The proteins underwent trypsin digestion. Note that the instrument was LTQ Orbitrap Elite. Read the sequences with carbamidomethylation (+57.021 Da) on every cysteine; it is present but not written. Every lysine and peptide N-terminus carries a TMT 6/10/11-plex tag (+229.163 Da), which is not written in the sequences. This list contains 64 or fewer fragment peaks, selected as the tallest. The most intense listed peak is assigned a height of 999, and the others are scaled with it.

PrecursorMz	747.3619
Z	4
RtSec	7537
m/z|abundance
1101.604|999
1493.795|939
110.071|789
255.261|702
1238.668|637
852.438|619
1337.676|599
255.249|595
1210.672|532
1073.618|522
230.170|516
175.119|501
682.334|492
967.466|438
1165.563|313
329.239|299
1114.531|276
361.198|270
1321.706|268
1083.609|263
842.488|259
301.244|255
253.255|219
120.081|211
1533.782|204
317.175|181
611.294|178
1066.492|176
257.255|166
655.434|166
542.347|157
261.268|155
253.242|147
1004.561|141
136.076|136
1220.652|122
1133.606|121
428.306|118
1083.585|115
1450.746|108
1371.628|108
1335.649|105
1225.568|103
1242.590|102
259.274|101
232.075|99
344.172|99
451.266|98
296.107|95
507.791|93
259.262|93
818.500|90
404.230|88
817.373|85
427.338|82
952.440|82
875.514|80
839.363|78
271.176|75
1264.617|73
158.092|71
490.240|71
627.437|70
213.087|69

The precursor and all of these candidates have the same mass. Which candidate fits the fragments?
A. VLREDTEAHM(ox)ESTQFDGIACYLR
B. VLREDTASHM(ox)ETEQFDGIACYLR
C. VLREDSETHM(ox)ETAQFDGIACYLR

The answer is B. Looking at matched b and y ions, we get 10 for A, 14 for B and 10 for C.

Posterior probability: 99%
Peak annotations:
y1: 175.12
y3: 451.27
y4: 611.29
y5: 682.33
y7: 852.44
y8: 967.47
y9: 1114.53
y10: 1242.59
y11: 1371.63
b1: 329.24
b5: 842.49
b7(2+): 507.79
b8: 1101.60
b9: 1238.67
y1-NH3: 158.09
y2-NH3: 271.18
y10-NH3: 1225.57
b8-H2O: 1083.61
b9-H2O: 1220.65
b10-CH4SO: 1321.71
b11-CH4SO: 1450.75
a1: 301.24
a8: 1073.62
a9: 1210.67
AC internal: 232.08
Imm-H: 110.07
Imm-F: 120.08
Imm-Y: 136.08
intact tag: 230.17